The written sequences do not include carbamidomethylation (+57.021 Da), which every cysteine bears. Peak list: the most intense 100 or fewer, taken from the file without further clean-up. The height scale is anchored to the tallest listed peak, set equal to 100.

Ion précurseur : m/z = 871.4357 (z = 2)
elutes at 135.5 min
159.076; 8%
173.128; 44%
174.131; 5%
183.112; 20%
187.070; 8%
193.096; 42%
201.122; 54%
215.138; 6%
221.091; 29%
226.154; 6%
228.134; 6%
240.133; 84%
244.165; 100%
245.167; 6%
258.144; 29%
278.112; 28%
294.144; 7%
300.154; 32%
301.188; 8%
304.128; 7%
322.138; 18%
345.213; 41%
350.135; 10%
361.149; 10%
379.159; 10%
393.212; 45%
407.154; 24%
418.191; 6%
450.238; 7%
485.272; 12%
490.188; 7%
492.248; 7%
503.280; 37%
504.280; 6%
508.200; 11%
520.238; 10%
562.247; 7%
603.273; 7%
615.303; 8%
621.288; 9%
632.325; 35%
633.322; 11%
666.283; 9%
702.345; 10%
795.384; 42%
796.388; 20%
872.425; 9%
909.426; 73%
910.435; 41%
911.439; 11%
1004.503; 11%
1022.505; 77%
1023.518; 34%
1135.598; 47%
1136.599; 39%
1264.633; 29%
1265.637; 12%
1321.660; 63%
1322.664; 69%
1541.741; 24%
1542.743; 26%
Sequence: not identified
Precursor neutral mass: 1740.857 Da

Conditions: Sample details: organism: Trichodesmium; material: colonies of mixed morphology; setting: open ocean surface, subtropical Atlantic; extract: SDS protein extract, tryptic digest. Proteins were subjected to digestion with trypsin. Mass spectrometer: Q Exactive HF.